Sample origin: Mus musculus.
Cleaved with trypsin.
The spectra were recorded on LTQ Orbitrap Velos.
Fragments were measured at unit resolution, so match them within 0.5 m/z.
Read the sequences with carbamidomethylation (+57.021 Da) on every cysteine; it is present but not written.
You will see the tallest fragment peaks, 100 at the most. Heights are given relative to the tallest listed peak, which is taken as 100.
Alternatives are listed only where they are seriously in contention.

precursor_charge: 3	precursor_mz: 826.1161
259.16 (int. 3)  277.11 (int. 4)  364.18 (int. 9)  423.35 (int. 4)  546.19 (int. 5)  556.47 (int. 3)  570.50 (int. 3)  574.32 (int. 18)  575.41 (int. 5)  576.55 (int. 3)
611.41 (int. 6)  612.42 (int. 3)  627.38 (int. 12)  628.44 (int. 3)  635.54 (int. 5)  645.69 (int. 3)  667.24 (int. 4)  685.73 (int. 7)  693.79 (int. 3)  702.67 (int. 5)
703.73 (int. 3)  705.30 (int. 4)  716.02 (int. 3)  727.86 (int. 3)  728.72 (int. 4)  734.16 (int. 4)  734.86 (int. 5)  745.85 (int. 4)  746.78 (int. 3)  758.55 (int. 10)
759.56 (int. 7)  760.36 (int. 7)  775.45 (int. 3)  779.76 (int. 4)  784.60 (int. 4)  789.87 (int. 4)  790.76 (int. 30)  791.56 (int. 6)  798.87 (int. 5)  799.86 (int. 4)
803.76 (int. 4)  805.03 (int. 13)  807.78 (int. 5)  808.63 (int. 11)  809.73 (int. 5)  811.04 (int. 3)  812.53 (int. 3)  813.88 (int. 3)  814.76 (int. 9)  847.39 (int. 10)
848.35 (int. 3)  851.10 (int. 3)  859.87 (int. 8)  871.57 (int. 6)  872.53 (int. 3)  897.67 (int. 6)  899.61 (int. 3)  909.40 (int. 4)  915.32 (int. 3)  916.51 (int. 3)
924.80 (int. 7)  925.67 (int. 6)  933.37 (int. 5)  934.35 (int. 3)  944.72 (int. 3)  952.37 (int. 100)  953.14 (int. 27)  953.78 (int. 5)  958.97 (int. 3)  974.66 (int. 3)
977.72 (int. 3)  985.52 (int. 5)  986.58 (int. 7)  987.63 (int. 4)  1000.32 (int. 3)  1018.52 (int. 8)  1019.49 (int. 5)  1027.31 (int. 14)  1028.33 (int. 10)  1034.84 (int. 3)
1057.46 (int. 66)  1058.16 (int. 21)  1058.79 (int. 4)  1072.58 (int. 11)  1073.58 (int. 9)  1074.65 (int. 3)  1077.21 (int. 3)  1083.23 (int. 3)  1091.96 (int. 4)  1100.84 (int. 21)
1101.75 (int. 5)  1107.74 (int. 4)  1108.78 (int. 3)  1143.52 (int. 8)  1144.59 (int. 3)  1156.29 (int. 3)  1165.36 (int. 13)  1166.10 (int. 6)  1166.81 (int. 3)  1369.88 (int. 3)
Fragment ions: 1369.88 = y12 | 790.76 = y14^2 +PL | 847.39 = y15^2 +L | 952.37 = y17^2 +PI | 1057.46 = y19^2 +PI | 1100.84 = y20^2 +S | 1165.36 = y21^2 +E | 277.11 = b2 +M[Oxidation]E | 364.18 = b3 +S | 574.32 = b5 +PI | 897.67 = b8 +PIL | 1107.74 = b10 +PL | 259.16 = b2-H2O | 575.41 = b5 iso1
Top candidate: M[Oxidation]ESPIPILPLPTPDAETEKLIR (prob. 0.90)
Monoisotopic mass: 2475.3295 Da
Bond coverage: 7 of 21